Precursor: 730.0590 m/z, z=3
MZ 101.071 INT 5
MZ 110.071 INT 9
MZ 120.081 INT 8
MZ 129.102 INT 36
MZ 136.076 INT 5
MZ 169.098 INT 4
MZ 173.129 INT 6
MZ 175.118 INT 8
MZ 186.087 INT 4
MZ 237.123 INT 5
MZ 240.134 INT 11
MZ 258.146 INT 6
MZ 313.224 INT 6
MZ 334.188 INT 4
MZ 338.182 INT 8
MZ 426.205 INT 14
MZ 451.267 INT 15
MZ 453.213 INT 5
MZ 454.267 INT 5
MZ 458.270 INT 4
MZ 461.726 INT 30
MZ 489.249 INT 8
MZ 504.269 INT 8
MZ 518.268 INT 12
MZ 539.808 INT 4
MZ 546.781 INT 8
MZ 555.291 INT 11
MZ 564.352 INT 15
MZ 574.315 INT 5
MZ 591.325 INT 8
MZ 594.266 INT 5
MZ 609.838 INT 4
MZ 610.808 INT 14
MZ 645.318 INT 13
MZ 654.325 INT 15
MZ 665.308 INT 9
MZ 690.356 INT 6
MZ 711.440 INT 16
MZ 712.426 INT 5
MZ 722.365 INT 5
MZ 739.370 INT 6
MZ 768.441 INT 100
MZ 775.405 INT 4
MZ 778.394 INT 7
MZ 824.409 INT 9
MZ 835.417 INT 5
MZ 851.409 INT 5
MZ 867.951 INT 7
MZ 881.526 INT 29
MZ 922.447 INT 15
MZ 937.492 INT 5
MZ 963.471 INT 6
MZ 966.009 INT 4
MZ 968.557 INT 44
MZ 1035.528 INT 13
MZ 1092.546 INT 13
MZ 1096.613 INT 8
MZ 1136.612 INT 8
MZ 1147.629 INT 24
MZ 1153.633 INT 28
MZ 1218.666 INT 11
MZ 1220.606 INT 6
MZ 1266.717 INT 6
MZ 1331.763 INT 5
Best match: KEPVHMEALGQSLGFILYR
Estimated probability: 99%
Mods: none; Molecular formula: C100H158N26O27S; Explained intensity: 74%; Cleavages seen: 16 of 18; Protein: Beta-galactosidase (Amuc_1686, B2UM60); Neutral mass: 2187.155 Da
Peak labels: y1 at 175.118, y2 at 338.182, y3 at 451.267, y4 at 564.352, y6 at 768.441, y7 at 881.526, y8 at 968.557, y9 at 1096.613, y10 at 1153.633, y11 at 1266.717, y15²⁺ at 867.951, y17²⁺ at 966.009, b2 at 258.146, b4 at 454.267, b5 at 591.325, b6 at 722.365, b7 at 851.409, b7²⁺ at 426.205, b8 at 922.447, b8²⁺ at 461.726, b9 at 1035.528, b9²⁺ at 518.268, b10 at 1092.546, b10²⁺ at 546.781, b11 at 1220.606, b11²⁺ at 610.808, b12²⁺ at 654.325, b14²⁺ at 739.370, y9-H2O²⁺ at 539.808, y10-NH3 at 1136.612, b2-H2O at 240.134, b3-H2O²⁺ at 169.098, b8-NH3²⁺ at 453.213, b12-H2O²⁺ at 645.318, int GQ at 186.087, int PVH at 334.188, int PVHME at 594.266, int PVHMEA at 665.308, Q immonium at 101.071, H immonium at 110.071, F immonium at 120.081, Y immonium at 136.076
Likely co-fragmented peptide: KLAPLLLFSGGMGR [z=2] - b3 at 313.224, y8 at 824.409, y9 at 937.492, y11 at 1147.629, y12 at 1218.666

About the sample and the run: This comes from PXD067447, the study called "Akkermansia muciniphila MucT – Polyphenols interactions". The sample was obtained from Akkermansia muciniphila ATCC BAA-835. Experimental condition: strain: MucT (ATCC BAA-835); material: cells; medium: basal medium; treatment: vehicle control; time: 12 h. The protease used was trypsin. Instrument: Orbitrap Exploris 480; fragmentation: HCD.